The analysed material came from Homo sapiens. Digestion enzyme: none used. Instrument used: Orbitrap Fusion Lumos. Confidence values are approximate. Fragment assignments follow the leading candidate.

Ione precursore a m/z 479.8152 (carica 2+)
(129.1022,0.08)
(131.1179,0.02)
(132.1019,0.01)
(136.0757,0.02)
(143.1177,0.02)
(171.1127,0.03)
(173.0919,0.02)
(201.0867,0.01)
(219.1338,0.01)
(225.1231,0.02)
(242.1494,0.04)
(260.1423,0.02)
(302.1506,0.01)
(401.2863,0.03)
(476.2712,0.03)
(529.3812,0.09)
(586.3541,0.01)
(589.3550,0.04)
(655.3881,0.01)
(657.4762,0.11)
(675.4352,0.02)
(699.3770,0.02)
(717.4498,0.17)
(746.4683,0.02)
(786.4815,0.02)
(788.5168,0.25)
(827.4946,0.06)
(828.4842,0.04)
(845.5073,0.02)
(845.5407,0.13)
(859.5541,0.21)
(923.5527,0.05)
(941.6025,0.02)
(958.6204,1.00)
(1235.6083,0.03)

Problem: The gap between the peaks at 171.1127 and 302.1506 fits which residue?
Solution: The interval measures 131.0379 and matches methionine (M), residue mass 131.0405.

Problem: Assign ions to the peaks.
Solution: 132.1019 y1 +L | 401.2863 y3 +IR | 529.3812 y4 +K | 657.4762 y5 +K | 788.5168 y6 +M | 859.5541 y7 +A | 171.1127 b2 +VA | 302.1506 b3 +M | 143.1177 a2 | 958.6204 p

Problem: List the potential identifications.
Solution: VAMKKIRL, almost certain

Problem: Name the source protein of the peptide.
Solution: Cyclin-dependent kinase 1 (CDK1, P06493), residues 30 to 37.

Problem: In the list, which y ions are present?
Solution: y1, y3, y4, y5, y6 and y7.